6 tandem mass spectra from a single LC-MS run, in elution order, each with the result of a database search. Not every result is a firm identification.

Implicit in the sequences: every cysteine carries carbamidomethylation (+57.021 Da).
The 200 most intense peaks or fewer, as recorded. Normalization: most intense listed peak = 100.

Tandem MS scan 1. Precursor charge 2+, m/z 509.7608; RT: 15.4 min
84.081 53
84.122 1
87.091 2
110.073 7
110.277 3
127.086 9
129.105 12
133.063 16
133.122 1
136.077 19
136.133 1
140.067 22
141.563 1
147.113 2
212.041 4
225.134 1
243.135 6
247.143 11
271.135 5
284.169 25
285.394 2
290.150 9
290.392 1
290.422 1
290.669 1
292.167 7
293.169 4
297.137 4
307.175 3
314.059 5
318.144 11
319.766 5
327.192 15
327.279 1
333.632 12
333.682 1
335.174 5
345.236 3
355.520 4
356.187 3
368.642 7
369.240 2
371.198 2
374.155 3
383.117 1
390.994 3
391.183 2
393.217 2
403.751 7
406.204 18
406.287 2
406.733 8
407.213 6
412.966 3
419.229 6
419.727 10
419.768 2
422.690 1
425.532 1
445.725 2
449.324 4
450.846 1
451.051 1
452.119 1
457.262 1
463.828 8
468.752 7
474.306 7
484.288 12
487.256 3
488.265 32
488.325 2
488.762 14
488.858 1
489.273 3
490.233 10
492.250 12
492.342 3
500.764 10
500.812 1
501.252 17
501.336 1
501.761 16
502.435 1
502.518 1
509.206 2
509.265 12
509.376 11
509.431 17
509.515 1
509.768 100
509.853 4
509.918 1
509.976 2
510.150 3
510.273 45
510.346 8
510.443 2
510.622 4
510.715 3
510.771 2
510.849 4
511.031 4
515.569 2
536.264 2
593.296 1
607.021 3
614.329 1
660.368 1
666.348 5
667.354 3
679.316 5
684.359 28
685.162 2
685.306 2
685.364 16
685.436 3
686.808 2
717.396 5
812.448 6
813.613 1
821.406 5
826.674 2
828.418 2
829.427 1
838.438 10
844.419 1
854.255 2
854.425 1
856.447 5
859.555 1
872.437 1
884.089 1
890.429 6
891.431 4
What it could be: unassigned

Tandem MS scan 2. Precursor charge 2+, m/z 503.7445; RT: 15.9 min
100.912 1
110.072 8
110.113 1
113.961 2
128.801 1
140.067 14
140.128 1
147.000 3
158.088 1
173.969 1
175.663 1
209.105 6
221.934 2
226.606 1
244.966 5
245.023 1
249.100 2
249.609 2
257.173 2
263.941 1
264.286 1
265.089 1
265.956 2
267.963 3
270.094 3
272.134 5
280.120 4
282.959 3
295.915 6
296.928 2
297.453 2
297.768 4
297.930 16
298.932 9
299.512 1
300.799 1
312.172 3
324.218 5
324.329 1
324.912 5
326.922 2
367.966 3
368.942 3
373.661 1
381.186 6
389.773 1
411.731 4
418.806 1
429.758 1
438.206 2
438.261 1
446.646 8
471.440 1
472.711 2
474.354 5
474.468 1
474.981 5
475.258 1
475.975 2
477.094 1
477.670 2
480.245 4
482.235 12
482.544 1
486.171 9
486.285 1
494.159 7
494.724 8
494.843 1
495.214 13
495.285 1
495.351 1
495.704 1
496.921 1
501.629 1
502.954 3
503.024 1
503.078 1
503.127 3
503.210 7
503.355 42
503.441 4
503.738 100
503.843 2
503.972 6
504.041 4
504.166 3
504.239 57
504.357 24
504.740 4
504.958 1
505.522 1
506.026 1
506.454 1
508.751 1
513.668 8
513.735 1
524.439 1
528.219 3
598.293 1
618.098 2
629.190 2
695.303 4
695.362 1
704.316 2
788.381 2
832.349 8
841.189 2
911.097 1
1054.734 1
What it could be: not identified

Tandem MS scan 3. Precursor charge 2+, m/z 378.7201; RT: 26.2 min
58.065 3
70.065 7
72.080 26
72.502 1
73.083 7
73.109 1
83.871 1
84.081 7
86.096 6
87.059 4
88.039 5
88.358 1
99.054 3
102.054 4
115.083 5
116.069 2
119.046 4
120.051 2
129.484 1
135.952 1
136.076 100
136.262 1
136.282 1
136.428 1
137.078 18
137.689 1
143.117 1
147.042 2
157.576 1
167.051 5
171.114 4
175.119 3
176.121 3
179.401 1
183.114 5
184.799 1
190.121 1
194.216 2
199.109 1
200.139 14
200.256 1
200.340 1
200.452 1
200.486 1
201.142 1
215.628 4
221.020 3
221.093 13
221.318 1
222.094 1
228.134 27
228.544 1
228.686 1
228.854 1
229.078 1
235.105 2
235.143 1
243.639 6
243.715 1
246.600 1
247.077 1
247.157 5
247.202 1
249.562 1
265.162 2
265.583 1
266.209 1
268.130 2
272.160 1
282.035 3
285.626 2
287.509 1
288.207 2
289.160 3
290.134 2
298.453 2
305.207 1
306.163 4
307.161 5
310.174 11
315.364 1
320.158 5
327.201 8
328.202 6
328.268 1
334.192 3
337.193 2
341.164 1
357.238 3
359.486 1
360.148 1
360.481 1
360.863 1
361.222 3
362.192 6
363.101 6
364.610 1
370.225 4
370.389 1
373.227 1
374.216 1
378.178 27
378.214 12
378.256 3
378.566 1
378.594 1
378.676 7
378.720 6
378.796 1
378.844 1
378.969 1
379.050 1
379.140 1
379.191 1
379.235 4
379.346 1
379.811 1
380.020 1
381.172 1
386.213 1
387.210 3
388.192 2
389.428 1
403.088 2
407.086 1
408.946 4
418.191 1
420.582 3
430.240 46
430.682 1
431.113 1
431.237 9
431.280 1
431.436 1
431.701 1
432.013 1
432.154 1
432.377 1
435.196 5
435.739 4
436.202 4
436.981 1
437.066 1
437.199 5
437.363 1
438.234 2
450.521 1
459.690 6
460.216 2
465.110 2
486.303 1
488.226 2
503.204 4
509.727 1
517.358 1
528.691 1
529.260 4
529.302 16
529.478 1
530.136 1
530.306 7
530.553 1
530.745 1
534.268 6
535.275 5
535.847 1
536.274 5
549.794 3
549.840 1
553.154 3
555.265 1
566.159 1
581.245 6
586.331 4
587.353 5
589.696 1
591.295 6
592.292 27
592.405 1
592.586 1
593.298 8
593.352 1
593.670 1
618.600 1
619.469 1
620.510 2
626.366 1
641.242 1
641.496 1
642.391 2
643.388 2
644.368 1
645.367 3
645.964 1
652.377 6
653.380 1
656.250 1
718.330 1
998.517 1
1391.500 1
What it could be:
- NLVPTGR | very weak, 30%
Ion assignments: 430.240 y4; 228.134 b2; 72.080 immonium V; 529.302 y5; 200.139 a2; 310.174 b3-NH3; 327.201 b3; 70.065 immonium P; 530.306 y5+i; 86.096 immonium L/I; 378.720 precursor^2; 175.119 y1; 642.391 y6

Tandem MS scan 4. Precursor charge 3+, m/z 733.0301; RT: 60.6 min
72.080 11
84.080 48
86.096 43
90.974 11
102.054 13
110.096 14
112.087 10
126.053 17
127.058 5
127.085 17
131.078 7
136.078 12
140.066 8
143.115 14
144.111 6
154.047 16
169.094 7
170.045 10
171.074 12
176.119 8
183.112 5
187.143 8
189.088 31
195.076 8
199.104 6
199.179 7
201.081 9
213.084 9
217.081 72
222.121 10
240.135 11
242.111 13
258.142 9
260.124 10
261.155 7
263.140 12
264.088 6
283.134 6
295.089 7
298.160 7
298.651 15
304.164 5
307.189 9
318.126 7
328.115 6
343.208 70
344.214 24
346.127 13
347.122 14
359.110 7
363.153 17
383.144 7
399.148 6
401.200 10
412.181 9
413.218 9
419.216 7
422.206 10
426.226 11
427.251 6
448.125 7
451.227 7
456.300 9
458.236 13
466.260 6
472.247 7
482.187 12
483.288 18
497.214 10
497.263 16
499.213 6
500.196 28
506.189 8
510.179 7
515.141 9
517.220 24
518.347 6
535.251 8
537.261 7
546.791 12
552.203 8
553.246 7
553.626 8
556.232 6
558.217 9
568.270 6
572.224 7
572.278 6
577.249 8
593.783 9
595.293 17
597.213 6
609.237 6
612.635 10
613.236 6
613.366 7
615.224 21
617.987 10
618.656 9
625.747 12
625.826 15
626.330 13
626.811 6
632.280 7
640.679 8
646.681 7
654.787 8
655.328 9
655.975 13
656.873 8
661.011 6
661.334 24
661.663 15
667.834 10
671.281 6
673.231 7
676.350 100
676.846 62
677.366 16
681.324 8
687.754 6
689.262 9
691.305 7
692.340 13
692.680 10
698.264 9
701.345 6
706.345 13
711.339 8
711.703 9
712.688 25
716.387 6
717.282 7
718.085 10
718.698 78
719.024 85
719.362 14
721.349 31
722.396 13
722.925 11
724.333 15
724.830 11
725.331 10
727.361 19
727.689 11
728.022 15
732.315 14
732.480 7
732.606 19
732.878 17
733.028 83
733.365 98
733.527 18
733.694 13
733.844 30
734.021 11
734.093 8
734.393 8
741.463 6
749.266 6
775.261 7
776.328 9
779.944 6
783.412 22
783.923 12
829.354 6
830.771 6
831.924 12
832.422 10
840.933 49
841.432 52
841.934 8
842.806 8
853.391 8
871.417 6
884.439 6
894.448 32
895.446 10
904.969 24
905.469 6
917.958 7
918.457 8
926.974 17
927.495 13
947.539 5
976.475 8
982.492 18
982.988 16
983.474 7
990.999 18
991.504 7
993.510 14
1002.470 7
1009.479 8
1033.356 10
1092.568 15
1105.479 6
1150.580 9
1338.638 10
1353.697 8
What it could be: unassigned

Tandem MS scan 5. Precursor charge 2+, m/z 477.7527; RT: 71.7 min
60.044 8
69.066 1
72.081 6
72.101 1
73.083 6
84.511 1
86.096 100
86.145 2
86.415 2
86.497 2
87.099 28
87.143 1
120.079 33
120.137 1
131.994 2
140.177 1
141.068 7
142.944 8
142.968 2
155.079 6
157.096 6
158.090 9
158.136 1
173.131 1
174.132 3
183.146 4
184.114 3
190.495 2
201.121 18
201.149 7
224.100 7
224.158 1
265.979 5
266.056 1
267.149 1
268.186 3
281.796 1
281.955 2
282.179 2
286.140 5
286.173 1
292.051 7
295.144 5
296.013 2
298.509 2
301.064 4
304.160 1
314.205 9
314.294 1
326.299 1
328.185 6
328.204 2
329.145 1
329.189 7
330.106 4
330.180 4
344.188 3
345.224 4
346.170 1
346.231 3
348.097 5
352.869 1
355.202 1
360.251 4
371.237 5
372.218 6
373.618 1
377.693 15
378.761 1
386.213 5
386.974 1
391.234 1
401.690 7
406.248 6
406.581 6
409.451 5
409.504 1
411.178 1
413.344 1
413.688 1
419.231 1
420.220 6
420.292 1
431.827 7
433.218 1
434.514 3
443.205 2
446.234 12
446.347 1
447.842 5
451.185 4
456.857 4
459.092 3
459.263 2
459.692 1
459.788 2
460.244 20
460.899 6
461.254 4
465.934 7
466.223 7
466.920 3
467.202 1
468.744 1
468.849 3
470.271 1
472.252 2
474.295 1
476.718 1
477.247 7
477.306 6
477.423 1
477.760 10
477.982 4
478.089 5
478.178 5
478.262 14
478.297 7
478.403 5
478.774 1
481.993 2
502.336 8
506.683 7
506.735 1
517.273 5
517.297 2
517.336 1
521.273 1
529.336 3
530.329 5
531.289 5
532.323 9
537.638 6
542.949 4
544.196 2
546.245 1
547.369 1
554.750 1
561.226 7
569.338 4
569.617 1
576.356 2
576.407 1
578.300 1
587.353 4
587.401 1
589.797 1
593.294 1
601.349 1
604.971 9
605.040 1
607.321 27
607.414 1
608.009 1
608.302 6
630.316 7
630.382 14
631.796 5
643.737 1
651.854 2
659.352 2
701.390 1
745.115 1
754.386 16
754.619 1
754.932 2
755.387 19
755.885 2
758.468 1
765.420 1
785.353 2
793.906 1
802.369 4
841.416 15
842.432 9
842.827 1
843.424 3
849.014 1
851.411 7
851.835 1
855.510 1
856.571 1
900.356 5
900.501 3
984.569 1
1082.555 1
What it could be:
- ISFFDVAR | moderate, 70%
Ion assignments: 86.096 immonium L/I; 120.079 immonium F; 607.321 y5; 460.244 y4; 201.121 b2; 754.386 y6; 841.416 y7; 377.693 y6^2; 158.090 y1-NH3; 60.044 immonium S; 72.081 immonium V; 286.140 internal DVA; 345.224 y3; 330.180 b3-H2O; 328.204 y3-NH3; 468.744 precursor-H2O^2; 304.160 y5^2

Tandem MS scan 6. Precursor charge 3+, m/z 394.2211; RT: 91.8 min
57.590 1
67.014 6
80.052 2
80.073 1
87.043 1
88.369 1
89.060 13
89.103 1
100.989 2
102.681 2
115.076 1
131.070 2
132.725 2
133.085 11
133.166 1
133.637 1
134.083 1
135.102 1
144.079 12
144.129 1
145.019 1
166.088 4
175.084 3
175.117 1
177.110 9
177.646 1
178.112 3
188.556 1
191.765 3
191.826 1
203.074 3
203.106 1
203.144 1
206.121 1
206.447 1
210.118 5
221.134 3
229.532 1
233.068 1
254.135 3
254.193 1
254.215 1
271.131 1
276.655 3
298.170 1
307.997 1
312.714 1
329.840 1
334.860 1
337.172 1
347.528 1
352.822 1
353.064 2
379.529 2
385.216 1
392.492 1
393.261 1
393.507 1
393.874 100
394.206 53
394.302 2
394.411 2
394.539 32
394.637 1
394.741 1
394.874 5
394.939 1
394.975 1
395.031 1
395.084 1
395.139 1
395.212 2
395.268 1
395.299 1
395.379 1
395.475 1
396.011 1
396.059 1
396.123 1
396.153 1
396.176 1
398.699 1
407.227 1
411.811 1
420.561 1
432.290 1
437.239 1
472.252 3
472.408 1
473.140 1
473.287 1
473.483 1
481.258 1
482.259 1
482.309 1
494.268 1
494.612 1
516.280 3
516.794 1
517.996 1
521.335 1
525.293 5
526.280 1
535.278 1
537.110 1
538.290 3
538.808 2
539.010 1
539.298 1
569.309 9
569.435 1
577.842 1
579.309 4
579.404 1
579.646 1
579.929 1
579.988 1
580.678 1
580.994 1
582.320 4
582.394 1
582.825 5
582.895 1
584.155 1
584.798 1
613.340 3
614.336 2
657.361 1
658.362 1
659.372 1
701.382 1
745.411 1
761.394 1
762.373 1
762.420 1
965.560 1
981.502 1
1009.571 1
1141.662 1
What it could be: unknown

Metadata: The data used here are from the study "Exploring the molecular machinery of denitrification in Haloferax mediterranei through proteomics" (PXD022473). Material from Haloferax mediterranei ATCC 33500 was analysed. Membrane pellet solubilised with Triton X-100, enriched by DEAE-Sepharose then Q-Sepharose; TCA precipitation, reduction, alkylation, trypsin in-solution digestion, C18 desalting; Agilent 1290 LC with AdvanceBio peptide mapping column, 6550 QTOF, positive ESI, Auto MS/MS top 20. Conditions of this sample: strain: R-4 (ATCC 33500); material: membrane fraction (detergent micelles); genotype: wild type; treatment: anaerobic with 50 mM nitrate (denitrifying); time: 6 days anaerobic incubation; medium: 20% salt water with 0.5% yeast extract; extract: Triton X-100 solubilised membrane proteins; method: reversed-phase peptide LC, positive ESI QTOF, Auto MS/MS. The protease here was trypsin. Fragmentation = CID.